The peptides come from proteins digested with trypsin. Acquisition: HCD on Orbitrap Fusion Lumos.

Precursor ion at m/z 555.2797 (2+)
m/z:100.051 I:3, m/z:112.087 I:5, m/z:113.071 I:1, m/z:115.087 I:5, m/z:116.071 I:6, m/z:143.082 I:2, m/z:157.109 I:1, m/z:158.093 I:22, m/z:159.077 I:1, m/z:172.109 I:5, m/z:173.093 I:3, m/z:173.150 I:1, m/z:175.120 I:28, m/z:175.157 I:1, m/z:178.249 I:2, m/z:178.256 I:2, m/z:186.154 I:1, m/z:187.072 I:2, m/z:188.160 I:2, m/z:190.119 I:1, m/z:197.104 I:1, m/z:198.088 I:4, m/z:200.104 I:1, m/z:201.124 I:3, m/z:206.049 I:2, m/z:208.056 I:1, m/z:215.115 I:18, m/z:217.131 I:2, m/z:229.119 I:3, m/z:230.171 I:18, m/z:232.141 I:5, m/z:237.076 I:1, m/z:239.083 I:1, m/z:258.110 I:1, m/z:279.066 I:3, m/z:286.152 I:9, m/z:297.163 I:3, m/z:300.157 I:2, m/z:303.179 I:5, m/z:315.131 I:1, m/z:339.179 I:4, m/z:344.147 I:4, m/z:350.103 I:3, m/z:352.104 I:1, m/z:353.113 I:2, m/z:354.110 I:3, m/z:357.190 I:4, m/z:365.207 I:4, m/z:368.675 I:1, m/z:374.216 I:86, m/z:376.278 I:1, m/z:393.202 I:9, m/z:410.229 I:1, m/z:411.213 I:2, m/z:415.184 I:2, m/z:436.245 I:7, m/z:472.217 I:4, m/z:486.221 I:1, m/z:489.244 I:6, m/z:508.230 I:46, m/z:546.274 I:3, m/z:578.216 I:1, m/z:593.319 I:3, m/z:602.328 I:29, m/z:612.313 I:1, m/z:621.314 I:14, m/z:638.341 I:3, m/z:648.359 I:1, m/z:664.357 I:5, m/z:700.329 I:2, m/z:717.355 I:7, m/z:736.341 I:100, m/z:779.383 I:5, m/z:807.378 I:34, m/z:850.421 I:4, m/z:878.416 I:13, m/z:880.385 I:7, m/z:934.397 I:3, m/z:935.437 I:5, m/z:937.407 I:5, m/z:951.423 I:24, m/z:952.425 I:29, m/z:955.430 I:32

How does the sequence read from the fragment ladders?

The 2+ precursor ion, m/z 555.2797, has neutral mass 1108.545 Da.

Stepping through the y ions from the C-terminus, beginning from water plus a proton (19.018):
y1 175.120: +156.102 = R
y2 232.141: +57.021 = G
y3 303.179: +71.038 = A
y4 374.216: +71.037 = A
y5 489.244: +115.028 = D
y6 602.328: +113.084 = L/I
y7 717.355: +115.027 = D
Step from the last y ion to MH+: 392.20 = M(+31.99) with the terminal +229.16

Here is the b series, read from the N-terminus and starting from a proton (1.007):
b1 393.202: +392.195 = M(+31.99) with the terminal +229.16
b2 508.230: +115.028 = D
b3 621.314: +113.084 = L/I
b4 736.341: +115.027 = D
b5 807.378: +71.037 = A
b6 878.416: +71.038 = A
b7 935.437: +57.021 = G
What is left from the last b ion to MH+ less water: 156.10 = R

(tmt)-M(diox)DIDAAGR matches; calculated mass 1108.539 Da. Telling L from I takes more than these masses.

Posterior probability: 0.90
Fragment ions: Imm-R-NH3 112.087; internal-AA-CO 115.087; internal-AA 143.082; y(1)-H2O 157.109; y(1)-NH3 158.093; internal-DA-CO 159.077; y(1) 175.120; internal-DA 187.072; internal-AAG 200.104; internal-DI-CO 201.124; y(2)-NH3 215.115; internal-DI 229.119; cleaved tag 230.171; y(2) 232.141; internal-DAA 258.110; y(3)-NH3 286.152; internal-IDA 300.157; y(3) 303.179; internal-DAAG 315.131; internal-DID 344.147; y(4)-NH3 357.190; a(1) 365.207; y(4) 374.216; b(1) 393.202; internal-DIDA 415.184; y(5)-NH3 472.217; y(5) 489.244; b(2) 508.230; precursor-H2O^2 546.274; a(3) 593.319; y(6) 602.328; b(3) 621.314; y(7)-NH3 700.329; y(7) 717.355; b(4) 736.341; a(5) 779.383; b(5) 807.378; a(6) 850.421; b(6) 878.416; b(7) 935.437